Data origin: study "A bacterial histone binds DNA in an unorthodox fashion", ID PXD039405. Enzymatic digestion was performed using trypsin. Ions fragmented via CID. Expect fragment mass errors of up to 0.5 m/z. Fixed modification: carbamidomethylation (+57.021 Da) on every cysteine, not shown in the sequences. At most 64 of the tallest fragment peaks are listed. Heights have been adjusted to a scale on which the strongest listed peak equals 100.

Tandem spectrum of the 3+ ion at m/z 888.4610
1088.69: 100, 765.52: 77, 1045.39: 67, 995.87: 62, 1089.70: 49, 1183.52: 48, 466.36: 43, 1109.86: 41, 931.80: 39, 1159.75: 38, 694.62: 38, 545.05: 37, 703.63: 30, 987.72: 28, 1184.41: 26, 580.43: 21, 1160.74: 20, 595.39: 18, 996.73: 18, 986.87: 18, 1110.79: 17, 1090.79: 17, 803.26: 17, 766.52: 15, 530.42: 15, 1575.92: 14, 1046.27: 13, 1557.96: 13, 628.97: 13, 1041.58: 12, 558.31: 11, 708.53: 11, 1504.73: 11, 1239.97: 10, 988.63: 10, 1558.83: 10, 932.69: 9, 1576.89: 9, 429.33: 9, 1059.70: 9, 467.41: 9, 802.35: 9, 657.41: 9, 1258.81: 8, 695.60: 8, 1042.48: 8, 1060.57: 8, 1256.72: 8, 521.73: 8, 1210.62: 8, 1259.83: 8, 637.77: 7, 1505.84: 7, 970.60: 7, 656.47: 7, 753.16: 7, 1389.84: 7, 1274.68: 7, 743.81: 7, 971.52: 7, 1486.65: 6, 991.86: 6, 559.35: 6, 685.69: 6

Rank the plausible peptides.
QGLFEVQDAASQMVAPLLGIEPGHR (99%)

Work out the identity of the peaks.
b4-NH3 at 429.33, y4 at 466.36, y4 M+1 at 467.41, y10²⁺ at 545.05, b5-NH3 at 558.31, y11²⁺ at 580.43, y5 at 595.39, b12-H2O²⁺ at 628.97, b12²⁺ at 637.77, b6-H2O at 656.47, b6-NH3 at 657.41, b13-H2O²⁺ at 694.62, b13²⁺ at 703.63, y6 at 708.53, b14-H2O²⁺ at 743.81, b14²⁺ at 753.16, y7 at 765.52, y7 M+1 at 766.52, y15²⁺ at 803.26, y18²⁺ at 931.80, b9-H2O at 970.60, y19²⁺ at 995.87, b10-H2O at 1041.58, b10-H2O M+1 at 1042.48, y20²⁺ at 1045.39, b10 at 1059.70, y10 at 1088.69, y10 M+1 at 1089.70, y21²⁺ at 1109.86, y11 at 1159.75, y11 M+1 at 1160.74, y22²⁺ at 1183.52, y23²⁺ at 1239.97, b12-H2O at 1256.72, y12 at 1258.81, y12 M+1 at 1259.83, b12 at 1274.68, y13 at 1389.84, b14 at 1504.73, b14 M+1 at 1505.84, b15 at 1575.92, b15 M+1 at 1576.89

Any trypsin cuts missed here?
Zero.

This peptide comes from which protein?
RNA methyltransferase (B9G79_13155, A0A1Z3NAH0, Bdellovibrio bacteriovorus), residues 196 to 220.